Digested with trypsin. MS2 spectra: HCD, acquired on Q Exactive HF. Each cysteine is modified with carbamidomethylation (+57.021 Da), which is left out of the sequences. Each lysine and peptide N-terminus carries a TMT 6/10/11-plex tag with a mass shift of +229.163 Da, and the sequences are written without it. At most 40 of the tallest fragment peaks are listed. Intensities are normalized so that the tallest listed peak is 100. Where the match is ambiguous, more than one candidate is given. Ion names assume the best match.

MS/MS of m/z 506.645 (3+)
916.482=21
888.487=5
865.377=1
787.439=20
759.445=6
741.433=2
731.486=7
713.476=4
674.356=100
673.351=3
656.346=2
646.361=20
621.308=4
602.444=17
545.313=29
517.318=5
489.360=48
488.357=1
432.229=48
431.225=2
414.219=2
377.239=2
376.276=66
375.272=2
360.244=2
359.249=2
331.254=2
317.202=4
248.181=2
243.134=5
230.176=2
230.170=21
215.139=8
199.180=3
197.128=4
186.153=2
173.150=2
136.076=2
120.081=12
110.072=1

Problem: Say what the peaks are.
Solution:
mz,ion
215.139,int LE-CO
230.170,cleaved tag
243.134,int LE
317.202,b1
359.249,y1-NH3
376.276,y1
414.219,b2-H2O
432.229,b2
489.360,y2
517.318,a3
545.313,b3
602.444,y3
646.361,a4
656.346,b4-H2O
674.356,b4
713.476,y4-H2O
731.486,y4
759.445,a5
787.439,b5
888.487,a6
916.482,b6

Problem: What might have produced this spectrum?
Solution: SDLEIELLK (confidence 99%)

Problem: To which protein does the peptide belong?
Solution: Protein FAM107B (FAM107B, Q9H098), residues 78 to 86.

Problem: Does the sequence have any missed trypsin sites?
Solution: There are none.